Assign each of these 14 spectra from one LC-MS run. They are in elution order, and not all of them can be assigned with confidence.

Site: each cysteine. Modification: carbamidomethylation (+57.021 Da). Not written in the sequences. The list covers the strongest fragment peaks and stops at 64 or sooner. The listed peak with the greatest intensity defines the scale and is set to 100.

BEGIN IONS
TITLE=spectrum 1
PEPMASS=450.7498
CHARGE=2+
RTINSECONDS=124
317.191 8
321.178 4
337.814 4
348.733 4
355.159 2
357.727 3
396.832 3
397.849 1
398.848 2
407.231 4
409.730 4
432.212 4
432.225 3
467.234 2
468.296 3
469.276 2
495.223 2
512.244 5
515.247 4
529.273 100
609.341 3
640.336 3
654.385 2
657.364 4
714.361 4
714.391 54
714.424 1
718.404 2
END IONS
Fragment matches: y3 +AAR = 317.191; y4 +D = 432.225; y5 +P = 529.273; y6 +K = 657.364; y7 +G = 714.391; y8^2+ +V = 407.231; b5 = 469.276; y5-NH3 = 512.244; y6-NH3 = 640.336; int PDAA = 355.159
Best hit: SVGKPDAAR, 99%
Molecular formula: C37H65N13O13
Measured neutral mass: 899.485 Da
Order not shown by the fragments: A7-R9

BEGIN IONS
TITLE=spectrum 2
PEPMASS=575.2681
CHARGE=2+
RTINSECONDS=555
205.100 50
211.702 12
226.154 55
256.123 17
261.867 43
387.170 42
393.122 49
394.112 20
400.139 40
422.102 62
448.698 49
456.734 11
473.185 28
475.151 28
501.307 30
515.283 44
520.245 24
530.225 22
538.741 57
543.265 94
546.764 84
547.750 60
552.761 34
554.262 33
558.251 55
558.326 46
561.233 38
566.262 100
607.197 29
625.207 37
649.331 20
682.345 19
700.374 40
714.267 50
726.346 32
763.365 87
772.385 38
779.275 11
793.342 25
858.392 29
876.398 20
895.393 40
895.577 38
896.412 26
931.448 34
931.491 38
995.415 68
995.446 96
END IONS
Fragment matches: y4 = 501.307; y6 +DM[Oxidation] = 763.365; y8 +TM = 995.446; y9^2+ +P = 546.764; b4 = 387.170; y2-H2O = 226.154; y7-H2O = 876.398; precursor-CH4SO^2+ = 543.265; precursor-H2O^2+ = 566.262; int MDM[Oxidation] = 394.112
Best hit: GPTMDM[Oxidation]EKPK, 90%
Molecular formula: C47H80N12O17S2
Measured neutral mass: 1148.522 Da
Order not shown by the fragments: T3-M4, D5-M6, E7-K10

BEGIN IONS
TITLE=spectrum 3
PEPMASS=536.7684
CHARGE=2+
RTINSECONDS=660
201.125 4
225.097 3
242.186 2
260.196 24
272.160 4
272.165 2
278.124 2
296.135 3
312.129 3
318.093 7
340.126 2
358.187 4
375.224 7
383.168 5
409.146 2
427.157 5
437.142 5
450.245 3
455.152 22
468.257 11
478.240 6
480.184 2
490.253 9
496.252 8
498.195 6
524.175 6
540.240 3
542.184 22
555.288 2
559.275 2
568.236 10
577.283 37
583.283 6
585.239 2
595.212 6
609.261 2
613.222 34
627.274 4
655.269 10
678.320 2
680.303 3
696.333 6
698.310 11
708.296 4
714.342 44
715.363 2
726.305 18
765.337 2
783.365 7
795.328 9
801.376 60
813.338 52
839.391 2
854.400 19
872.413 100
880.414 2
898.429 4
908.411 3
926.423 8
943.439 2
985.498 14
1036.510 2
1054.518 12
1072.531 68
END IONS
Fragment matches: y2 +LK = 260.196; y3 +D = 375.224; y4 +D = 490.253; y5 +S = 577.283; y6 +H = 714.342; y7 +S = 801.376; y8 +A = 872.413; y9 +L = 985.498; b2 +SL = 201.125; b3 +A = 272.160; b5 +SH = 496.252; b6 +S = 583.283; b7 +D = 698.310; b8 +D = 813.338; b9 +L = 926.423; y2-H2O = 242.186; y5-H2O = 559.275; y6-H2O = 696.333; y7-H2O = 783.365; y8-H2O = 854.400; b5-H2O = 478.240; b7-H2O = 680.303; b8-H2O = 795.328; b9-H2O = 908.411; a5 = 468.257; a6 = 555.288; a9 = 898.429; precursor = 1072.531; int SH = 225.097; int ASH-H2O = 278.124; int ASH = 296.135; int SHS = 312.129; int SDD = 318.093; int HSD = 340.126; int ASHS = 383.168; int SHSD = 427.157; int HSDD = 455.152
Best hit: SLASHSDDLK, 99%
Molecular formula: C44H73N13O18
Measured neutral mass: 1071.522 Da
Order not shown by the fragments: none

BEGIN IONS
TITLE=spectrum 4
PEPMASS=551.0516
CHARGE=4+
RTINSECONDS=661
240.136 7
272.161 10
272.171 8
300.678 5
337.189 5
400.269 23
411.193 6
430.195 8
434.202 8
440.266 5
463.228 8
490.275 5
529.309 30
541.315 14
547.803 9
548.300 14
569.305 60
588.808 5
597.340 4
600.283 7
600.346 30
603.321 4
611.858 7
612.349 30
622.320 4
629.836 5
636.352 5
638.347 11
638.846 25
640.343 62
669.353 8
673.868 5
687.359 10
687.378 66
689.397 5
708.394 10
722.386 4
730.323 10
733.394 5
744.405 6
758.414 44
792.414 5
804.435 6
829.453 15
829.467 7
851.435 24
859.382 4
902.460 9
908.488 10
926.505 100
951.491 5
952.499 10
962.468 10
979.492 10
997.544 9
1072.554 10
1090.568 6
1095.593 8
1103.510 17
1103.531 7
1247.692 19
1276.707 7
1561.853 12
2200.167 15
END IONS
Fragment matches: y2 +PR = 272.171; y3 +K = 400.269; y4 +E = 529.309; y5 +A = 600.346; y5^2+ = 300.678; y6 +S = 687.378; y7 +A = 758.414; y8 +A = 829.453; y9 +P = 926.505; y10 +A = 997.544; y11^2+ +P = 547.803; y12^2+ +K = 611.858; y15 +PNQ = 1561.853; b4 = 440.266; b5 +E = 569.305; b6 +A = 640.343; b8 +PN = 851.435; b9 +Q = 979.492; b12^2+ +KPA = 638.347; b14^2+ +PA = 722.386; y9-H2O = 908.488; y10-H2O^2+ = 490.275; b9-NH3 = 962.468; b10-NH3 = 1090.568; b12-NH3^2+ = 629.836; b16-H2O^2+ = 792.414; a6 = 612.349; int APA = 240.136; int PAPA = 337.189
Best hit: SRPVEAPNQKPAPAASAEKPR, 99%
Molecular formula: C94H157N31O30
Measured neutral mass: 2200.177 Da
Order not shown by the fragments: S1-V4, P7-N8, P20-R21

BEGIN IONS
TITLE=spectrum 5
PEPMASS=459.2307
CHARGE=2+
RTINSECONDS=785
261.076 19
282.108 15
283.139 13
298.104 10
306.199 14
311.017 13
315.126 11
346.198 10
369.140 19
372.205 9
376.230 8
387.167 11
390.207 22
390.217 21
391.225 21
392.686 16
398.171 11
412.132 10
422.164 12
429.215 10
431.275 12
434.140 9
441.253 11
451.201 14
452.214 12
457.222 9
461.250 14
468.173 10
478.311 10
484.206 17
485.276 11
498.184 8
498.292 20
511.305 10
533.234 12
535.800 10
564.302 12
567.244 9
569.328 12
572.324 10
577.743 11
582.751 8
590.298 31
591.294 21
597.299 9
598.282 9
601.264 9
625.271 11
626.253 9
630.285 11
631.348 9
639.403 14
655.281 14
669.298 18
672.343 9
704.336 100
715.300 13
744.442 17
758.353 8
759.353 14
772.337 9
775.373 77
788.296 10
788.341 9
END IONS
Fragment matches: y3 +WGK = 390.217; y4 +A = 461.250; y5 +E = 590.298; y6 +N = 704.336; y7 +A = 775.373; y3-H2O = 372.205; y7-NH3 = 758.353; int EAW = 387.167
Best hit: AAANEAWGK, 99%
Molecular formula: C40H60N12O13
Measured neutral mass: 916.447 Da
Order not shown by the fragments: W7-K9

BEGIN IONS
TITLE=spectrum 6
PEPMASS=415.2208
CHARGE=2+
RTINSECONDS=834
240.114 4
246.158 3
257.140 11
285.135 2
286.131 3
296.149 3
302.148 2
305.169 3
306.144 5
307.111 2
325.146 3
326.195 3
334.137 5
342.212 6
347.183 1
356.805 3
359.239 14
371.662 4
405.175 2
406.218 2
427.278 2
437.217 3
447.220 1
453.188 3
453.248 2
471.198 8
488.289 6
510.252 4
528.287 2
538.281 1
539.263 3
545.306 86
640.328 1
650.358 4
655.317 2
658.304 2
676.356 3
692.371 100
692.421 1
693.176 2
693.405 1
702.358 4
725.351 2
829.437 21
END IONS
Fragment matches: y2 +AR = 246.158; y3 +I = 359.239; y4 +E = 488.289; y5 +G = 545.306; y6 +F = 692.371; b2 +HF = 285.135; b4 +GE = 471.198; b6 +IA = 655.317; y3-NH3 = 342.212; y5-NH3 = 528.287; b4-H2O = 453.188; a2 = 257.140; precursor-H2O^2+ = 406.218; precursor = 829.437; int FGE = 334.137; int FGEI = 447.220
Best hit: HFGEIAR, 99%
Molecular formula: C37H56N12O10
Measured neutral mass: 828.427 Da
Order not shown by the fragments: none

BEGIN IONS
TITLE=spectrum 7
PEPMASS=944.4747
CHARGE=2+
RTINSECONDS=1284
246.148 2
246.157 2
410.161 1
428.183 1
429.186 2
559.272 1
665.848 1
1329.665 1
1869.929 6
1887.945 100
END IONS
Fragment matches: y2 +AR = 246.157; y13 = 1329.665; b5 = 559.272; b4-H2O = 428.183; precursor = 1887.945
Best hit: ENTTIVDGAGQKAEIDAR, 60%
Measured neutral mass: 1886.935 Da

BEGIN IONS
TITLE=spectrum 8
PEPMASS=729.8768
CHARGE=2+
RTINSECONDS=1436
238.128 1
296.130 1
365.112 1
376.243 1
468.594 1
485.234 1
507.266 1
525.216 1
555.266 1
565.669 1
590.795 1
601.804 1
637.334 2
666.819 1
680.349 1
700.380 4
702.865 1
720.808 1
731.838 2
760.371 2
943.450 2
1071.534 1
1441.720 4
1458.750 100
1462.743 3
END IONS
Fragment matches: b6 = 700.380; b8 +QD = 943.450; b10 +GA = 1071.534; precursor = 1458.750
Best hit: RLAIMDQDGANVR, 90%
Molecular formula: C59H103N21O20S
Measured neutral mass: 1457.739 Da
Order not shown by the fragments: R1-D6, Q7-D8, G9-A10, N11-R13

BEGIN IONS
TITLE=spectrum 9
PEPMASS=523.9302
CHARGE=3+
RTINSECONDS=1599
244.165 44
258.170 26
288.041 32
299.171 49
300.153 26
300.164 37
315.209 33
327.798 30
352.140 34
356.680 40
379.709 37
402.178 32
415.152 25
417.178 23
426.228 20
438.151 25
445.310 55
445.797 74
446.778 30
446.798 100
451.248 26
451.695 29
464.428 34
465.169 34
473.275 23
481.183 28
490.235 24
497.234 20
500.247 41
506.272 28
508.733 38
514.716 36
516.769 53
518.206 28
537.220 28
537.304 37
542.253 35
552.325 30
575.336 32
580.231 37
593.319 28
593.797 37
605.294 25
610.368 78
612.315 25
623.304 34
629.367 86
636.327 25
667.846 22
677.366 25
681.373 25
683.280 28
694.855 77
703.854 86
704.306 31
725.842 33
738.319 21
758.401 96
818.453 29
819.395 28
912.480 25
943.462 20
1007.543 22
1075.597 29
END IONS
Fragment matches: y2 +PK = 244.165; y6 = 629.367; y7 +E = 758.401; y7^2+ = 379.709; y10^2+ +TTI = 537.304; y13^2+ +GFE = 703.854; y13-H2O^2+ = 694.855; b5-H2O = 580.231
Best hit: YGFETTIEADKAPK, 90%
Molecular formula: C71H108N16O24
Measured neutral mass: 1568.769 Da
Order not shown by the fragments: G2-E4, T5-I7, A9-A12, P13-K14

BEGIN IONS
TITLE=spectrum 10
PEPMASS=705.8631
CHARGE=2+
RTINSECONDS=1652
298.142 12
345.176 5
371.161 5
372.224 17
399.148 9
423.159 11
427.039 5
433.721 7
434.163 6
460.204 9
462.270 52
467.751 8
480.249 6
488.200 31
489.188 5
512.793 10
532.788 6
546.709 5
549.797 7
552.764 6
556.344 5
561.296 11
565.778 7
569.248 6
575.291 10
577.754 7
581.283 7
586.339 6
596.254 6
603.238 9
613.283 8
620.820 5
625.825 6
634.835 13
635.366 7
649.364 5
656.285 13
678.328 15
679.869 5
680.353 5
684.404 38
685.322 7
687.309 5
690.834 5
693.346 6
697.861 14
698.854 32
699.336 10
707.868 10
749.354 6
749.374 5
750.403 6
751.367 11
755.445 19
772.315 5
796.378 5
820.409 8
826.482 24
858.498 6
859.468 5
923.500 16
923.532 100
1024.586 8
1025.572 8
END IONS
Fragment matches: y6 = 684.404; y7 +A = 755.445; y8 +A = 826.482; y9 +P = 923.532; y9^2+ = 462.270; y10 +T = 1024.586; y10^2+ = 512.793; y12^2+ +ED = 634.835; b5 = 488.200; b7 +PA = 656.285; y11-H2O^2+ = 561.296; y12-H2O^2+ = 625.825; a5 = 460.204; int PAE = 298.142
Best hit: AAEDTPAAPAELVR, 90%
Molecular formula: C60H99N17O22
Measured neutral mass: 1409.712 Da
Order not shown by the fragments: E3-D4, P9-R14

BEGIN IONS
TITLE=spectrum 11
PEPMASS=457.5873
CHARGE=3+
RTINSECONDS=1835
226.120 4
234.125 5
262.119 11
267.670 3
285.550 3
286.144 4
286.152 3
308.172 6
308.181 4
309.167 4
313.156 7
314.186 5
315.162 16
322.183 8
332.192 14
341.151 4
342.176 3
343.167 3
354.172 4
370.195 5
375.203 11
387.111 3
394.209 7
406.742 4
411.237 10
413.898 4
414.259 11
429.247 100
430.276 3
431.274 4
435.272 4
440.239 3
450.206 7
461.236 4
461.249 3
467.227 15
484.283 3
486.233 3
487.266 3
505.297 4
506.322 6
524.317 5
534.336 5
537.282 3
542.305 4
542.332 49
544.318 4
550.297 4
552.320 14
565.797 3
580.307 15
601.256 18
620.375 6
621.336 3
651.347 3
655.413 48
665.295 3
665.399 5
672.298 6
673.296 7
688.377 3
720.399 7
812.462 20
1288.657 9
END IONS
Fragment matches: y3 +YER = 467.227; y4 +I = 580.307; y5 +A = 651.347; b3 +VAH = 308.172; b5 +II = 534.336; b5^2+ = 267.670; b7 +AD = 720.399; y2-H2O = 286.152; y3-NH3 = 450.206
Best hit: VAHIIADAIYER, 90%
Molecular formula: C62H99N17O18
Measured neutral mass: 1369.740 Da
Order not shown by the fragments: V1-H3, A6-D7, Y10-R12

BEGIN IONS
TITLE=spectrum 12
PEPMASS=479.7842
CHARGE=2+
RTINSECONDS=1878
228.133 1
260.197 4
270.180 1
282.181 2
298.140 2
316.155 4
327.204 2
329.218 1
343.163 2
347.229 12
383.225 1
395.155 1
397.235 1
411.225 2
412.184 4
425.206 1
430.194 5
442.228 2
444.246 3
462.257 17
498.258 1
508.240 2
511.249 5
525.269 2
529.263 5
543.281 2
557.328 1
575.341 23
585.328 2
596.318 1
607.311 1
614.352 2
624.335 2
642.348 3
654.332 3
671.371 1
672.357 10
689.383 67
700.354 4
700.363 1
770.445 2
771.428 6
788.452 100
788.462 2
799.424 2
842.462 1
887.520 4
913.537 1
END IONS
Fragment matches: y2 +LK = 260.197; y3 +S = 347.229; y4 +D = 462.257; y5 +L = 575.341; y6 +N = 689.383; y7 +V = 788.452; y8 +V = 887.520; b3 +AVV = 270.180; y3-H2O = 329.218; y4-H2O = 444.246; y5-H2O = 557.328; y6-H2O = 671.371; y6-NH3 = 672.357; y7-H2O = 770.445; y7-NH3 = 771.428; int NL = 228.133; int VNL = 327.204; int NLD = 343.163; int NLDS = 430.194; int VNLD = 442.228
Best hit: AVVNLDSLK, 99%
Molecular formula: C42H75N11O14
Measured neutral mass: 957.554 Da
Order not shown by the fragments: L8-K9

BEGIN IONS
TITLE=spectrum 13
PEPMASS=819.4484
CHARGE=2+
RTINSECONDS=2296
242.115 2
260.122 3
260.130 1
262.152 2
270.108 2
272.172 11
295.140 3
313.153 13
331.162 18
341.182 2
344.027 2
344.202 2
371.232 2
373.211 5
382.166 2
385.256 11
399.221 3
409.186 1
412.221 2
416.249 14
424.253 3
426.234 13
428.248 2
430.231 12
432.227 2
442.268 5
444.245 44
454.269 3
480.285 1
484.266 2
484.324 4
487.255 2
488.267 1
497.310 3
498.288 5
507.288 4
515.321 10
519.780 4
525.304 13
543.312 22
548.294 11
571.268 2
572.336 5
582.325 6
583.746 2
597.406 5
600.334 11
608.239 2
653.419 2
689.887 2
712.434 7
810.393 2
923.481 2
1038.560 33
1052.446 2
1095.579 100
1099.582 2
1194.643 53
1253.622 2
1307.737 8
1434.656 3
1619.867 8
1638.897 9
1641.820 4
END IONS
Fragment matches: y2 +PR = 272.172; y3 +I = 385.256; y4 +V = 484.324; y5 +L = 597.406; y6 +D = 712.434; y9 +PND = 1038.560; y9^2+ = 519.780; y10 +G = 1095.579; y10^2+ = 548.294; y11 +V = 1194.643; y12 +I = 1307.737; y13^2+ +A = 689.887; b3 +ATS = 260.122; b4 +A = 331.162; b5 +I = 444.245; b6 +V = 543.312; b7 +G = 600.334; b13 = 1253.622; b3-H2O = 242.115; b4-H2O = 313.153; b5-H2O = 426.234; b6-H2O = 525.304; b7-H2O = 582.325; a5 = 416.249; a6 = 515.321; a7 = 572.336; int TSAI = 373.211
Best hit: ATSAIVGPNDDLVIPR, 99%
Molecular formula: C71H120N20O24
Measured neutral mass: 1636.882 Da
Order not shown by the fragments: A1-S3, P8-D10, P15-R16

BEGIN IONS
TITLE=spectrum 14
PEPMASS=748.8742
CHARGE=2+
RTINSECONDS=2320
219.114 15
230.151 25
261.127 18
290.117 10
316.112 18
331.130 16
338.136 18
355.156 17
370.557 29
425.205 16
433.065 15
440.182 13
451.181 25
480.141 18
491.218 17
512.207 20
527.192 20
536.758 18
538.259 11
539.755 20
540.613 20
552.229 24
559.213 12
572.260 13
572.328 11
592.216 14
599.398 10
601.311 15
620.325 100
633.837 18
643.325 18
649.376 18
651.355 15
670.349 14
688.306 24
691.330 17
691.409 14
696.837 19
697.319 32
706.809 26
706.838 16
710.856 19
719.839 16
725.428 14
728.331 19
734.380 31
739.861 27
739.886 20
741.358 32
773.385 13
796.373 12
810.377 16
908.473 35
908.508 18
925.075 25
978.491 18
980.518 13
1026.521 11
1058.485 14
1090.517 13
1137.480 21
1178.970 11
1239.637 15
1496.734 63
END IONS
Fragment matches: y4 = 538.259; y5 +I = 651.355; y8 +SGL = 908.473; y11 +PYA = 1239.637; y11^2+ = 620.325; b3 +QEP = 355.156; b3-NH3 = 338.136; precursor-H2O^2+ = 739.861; precursor = 1496.734
Best hit: QEPYASGLISFER, 90%
Molecular formula: C67H101N17O22
Measured neutral mass: 1495.734 Da
Order not shown by the fragments: Q1-E2, Y4-A5, S6-L8, S10-R13

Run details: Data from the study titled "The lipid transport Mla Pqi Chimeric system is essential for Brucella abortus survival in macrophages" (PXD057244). The sample was obtained from Brucella abortus. Experimental condition: material: cell lysate; extract: Strep-tag affinity pull-down of MpcA (MagStrep XT beads). Digest: trypsin. Mass spectrometer used: timsTOF Pro.